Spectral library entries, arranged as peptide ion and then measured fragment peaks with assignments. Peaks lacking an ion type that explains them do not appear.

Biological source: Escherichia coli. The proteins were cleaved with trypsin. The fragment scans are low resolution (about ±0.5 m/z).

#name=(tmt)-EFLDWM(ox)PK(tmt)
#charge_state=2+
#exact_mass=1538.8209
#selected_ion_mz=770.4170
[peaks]
331.29 | 7 = a1
376.36 | 26 = y1
473.34 | 54 = y2
506.35 | 9 = b2
619.32 | 10 = b3
734.52 | 100 = b4
806.45 | 41 = y4
920.48 | 15 = b5
1017.61 | 16 = y6-NH3
1049.52 | 6 = b6-H2O
1067.59 | 21 = b6
$$$$
Probability correct: 0.99

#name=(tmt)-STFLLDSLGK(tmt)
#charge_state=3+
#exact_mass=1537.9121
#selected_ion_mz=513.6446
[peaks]
365.68 | 6 = y5-H2O++
376.27 | 13 = y1
396.37 | 6 = b5++
433.35 | 100 = y2
434.35 | 7 = y2 13C
497.49 | 18 = b7++
544.88 | 92 = b8-H2O++
553.94 | 42 = b8++
582.40 | 16 = b9++
678.42 | 5 = b4
679.27 | 1 = b4 13C
791.48 | 3 = b5
792.47 | 1 = b5 13C
975.45 | 6 = b7-H2O
993.51 | 2 = b7
$$$$
Probability correct: 0.99

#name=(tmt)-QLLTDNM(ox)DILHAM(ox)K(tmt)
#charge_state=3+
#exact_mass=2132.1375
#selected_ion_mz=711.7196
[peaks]
358.13 | 19 = b1
366.27 | 57 = y4++
376.32 | 32 = y1
377.28 | 11 = y1 13C
479.19 | 32 = y6++
523.25 | 40 = y2
584.39 | 40 = b3
585.22 | 9 = b3 13C
588.81 | 18 = b8++
594.35 | 75 = y3
667.30 | 100 = y9++
685.34 | 22 = b4
731.30 | 59 = y4
770.40 | 41 = b11++
800.42 | 67 = b5
801.29 | 14 = b5 13C
805.85 | 29 = b12++
844.47 | 37 = y5
888.55 | 20 = y13++
1061.50 | 8 = b7
1176.47 | 42 = b8
1402.62 | 26 = b10
$$$$
Probability correct: 0.99

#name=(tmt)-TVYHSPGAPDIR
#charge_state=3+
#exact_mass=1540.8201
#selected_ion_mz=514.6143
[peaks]
175.17 | 3 = y1
271.19 | 2 = y2-NH3
288.23 | 79 = y2
363.27 | 10 = y7++
365.78 | 13 = b4++
406.85 | 5 = y8++
409.27 | 39 = b5++
500.26 | 8 = y4
508.65 | 22 = p-H2O+++
521.82 | 6 = b8++
593.37 | 7 = b3
619.07 | 77 = b10-H2O++
627.99 | 100 = b10++
684.29 | 3 = b11++
725.47 | 22 = y7
726.42 | 5 = y7 13C
730.41 | 5 = b4
812.43 | 4 = y8
817.50 | 9 = b5
818.48 | 2 = b5 13C
$$$$
Probability correct: 0.99